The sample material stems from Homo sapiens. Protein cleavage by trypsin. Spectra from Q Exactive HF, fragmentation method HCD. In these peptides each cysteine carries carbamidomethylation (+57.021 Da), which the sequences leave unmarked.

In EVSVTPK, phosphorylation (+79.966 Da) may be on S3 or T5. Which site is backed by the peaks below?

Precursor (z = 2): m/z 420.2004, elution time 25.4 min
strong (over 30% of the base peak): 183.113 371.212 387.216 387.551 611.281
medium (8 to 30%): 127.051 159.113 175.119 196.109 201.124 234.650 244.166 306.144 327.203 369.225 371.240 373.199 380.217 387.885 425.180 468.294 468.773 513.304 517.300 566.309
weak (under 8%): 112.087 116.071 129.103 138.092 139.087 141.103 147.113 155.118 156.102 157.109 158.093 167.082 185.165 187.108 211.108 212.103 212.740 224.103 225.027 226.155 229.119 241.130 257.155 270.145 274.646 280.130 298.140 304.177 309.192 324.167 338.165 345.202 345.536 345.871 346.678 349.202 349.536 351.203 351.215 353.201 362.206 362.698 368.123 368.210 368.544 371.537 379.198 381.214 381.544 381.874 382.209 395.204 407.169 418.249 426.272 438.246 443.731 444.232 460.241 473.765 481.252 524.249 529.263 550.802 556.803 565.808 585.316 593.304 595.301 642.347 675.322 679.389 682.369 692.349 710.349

The peptide is EVSVT[Phospho]PK, with the modification on T5. Evidence: y3 at 425.180 and y4 at 524.249. Fits T5. Does not fit S3.

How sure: 0.99
Fragment assignments: 129.103 is y1-H2O | 147.113 is y1 | 201.124 is a2 | 211.108 is b2-H2O | 226.155 is y2-H2O | 229.119 is b2 | 244.166 is y2 | 257.155 is y5-H3PO4²⁺ | 298.140 is b3-H2O | 306.144 is y5²⁺ | 327.203 is y3-H3PO4 | 368.123 is internal SVT[Phospho] | 371.212 is precursor-H3PO4²⁺ | 407.169 is y3-H2O | 425.180 is y3 | 426.272 is y4-H3PO4 | 513.304 is y5-H3PO4 | 524.249 is y4 | 611.281 is y5 | 710.349 is y6